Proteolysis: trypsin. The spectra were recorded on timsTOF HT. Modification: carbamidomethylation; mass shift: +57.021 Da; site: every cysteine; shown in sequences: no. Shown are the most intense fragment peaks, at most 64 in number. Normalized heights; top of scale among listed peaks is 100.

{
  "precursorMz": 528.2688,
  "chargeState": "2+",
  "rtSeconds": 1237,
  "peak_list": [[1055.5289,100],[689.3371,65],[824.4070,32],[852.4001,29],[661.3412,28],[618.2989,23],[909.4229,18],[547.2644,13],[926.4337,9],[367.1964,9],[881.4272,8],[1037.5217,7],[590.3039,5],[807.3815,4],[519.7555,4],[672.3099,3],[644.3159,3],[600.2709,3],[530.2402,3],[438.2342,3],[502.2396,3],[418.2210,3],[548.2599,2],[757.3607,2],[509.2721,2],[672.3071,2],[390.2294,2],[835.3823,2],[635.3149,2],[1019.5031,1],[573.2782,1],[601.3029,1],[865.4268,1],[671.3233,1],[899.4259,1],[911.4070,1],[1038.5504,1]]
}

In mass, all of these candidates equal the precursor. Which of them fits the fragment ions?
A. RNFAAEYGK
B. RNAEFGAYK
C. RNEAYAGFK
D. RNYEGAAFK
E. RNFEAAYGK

Answer: E
Ion matches (b and y): 6 for A, 4 for B, 2 for C, 2 for D and 10 for E.

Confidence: 99%
Annotation: [(367.20, "y3"), (390.23, "a3"), (418.22, "b3"), (438.23, "y4"), (509.27, "y5"), (519.76, "prec-NH3^2"), (530.24, "b4-NH3"), (547.26, "b4"), (590.30, "a5"), (618.30, "b5"), (661.34, "a6"), (671.32, "b6-H2O"), (672.31, "b6-NH3"), (689.34, "b6"), (824.41, "a7"), (852.40, "b7"), (881.43, "a8"), (899.43, "y8"), (909.42, "b8"), (1055.53, "prec")]